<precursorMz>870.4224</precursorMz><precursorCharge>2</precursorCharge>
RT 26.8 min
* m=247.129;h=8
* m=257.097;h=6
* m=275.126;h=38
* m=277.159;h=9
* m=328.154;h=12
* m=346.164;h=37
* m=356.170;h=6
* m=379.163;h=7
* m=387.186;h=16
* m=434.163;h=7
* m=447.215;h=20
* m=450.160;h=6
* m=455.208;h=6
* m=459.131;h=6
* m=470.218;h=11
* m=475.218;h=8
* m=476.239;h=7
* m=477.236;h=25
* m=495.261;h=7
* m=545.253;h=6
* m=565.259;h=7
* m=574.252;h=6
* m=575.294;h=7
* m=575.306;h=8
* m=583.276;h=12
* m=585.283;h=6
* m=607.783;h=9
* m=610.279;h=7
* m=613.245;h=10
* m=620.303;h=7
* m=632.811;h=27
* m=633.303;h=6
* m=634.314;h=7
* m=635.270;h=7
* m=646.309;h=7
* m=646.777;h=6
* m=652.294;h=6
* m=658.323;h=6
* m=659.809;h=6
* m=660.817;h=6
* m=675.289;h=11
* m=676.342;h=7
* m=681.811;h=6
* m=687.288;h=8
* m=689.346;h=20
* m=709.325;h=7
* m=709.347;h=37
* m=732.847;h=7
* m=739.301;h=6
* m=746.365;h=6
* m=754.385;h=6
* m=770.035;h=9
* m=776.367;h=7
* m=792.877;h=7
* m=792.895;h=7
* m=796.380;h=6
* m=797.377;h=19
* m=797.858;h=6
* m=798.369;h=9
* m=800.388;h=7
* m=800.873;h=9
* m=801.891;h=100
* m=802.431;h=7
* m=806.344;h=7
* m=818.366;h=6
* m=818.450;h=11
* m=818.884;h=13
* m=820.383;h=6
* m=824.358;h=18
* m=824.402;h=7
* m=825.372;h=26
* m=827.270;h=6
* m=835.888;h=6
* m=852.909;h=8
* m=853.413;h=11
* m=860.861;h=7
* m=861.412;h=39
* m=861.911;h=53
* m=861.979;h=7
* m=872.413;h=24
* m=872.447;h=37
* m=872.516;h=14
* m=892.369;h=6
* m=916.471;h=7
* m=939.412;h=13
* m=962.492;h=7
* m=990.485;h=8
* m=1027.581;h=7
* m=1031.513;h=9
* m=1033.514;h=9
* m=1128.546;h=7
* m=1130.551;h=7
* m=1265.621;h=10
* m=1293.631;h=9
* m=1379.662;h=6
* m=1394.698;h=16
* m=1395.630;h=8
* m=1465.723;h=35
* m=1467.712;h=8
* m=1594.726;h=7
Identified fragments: 476.239 y4; 575.306 y5; 689.346 y6; 802.431 y7; 916.471 y8; 1031.513 y9; 1130.551 y10; 1293.631 y11; 1394.698 y12; 1465.723 y13; 801.891 y14++; 275.126 b2; 346.164 b3; 447.215 b4; 610.279 b5; 709.347 b6; 824.358 b7; 583.276 b10++; 632.811 b11++; 732.847 b13++; 797.377 b14++; 387.186 y3-H2O; 792.895 y14-H2O++; 328.154 b3-H2O; 806.344 b7-H2O; 659.809 b12-NH3++; 247.129 a2; 796.380 a7; 861.412 precursor-H2O++; 861.911 precursor-NH3++
Putative IDs:
1) HHATYVN[+0.9840]NLNVAEEK (confident)
Modified residues: deamidation on N7; Formula: C75H114N22O26; Error: +1.6 ppm; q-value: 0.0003; Residues whose order the peaks leave open: A12-E13

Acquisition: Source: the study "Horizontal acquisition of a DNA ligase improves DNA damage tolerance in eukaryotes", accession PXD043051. Sampled organism(s): Adineta vaga. Sample conditions: material: whole animal soluble protein extract. The proteins were cleaved with trypsin. Data acquired on timsTOF Pro.